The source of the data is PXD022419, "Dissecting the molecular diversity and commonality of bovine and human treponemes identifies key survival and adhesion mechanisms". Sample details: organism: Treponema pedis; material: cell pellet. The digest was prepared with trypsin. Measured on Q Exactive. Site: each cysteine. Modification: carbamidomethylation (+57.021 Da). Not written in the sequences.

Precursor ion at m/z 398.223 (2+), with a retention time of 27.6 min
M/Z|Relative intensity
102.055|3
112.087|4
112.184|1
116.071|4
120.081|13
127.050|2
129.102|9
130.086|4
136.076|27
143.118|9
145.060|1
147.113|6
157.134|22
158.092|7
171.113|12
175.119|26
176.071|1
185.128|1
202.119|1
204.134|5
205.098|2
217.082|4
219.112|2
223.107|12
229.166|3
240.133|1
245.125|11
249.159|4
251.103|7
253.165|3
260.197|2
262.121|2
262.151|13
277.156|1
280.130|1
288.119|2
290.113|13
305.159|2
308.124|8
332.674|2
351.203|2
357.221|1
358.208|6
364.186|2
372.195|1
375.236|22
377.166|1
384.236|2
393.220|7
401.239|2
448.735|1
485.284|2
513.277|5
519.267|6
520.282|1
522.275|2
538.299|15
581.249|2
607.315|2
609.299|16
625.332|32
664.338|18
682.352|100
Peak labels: y1 +R (175.119), y2 +S (262.151), y3 +L (375.236), y4 +Y (538.299), y5 +S (625.332), y6 +G (682.352), b2 +LG (171.113), y1-NH3 (158.092), y2-NH3 (245.125), y3-H2O (357.221), y3-NH3 (358.208), y5-H2O (607.315), y6-H2O (664.338), y6-H2O²⁺ (332.674), b3-H2O (240.133), a2 (143.118), internal GS-H2O (127.050), internal GS (145.060), internal SY-CO (223.107), internal YL-CO (249.159), internal SY (251.103), internal YL (277.156), internal GSY-H2O (290.113), internal GSY (308.124), internal SYL (364.186), immonium R-NH3 (112.087), immonium Y (136.076)
Best candidate: LGSYLSR - very high
Elemental formula: C35H58N10O11; Bonds covered: 6 of 6; Protein match: ABC transporter permease (TPE_0535, S6A2W8); Residues whose order the peaks leave open: none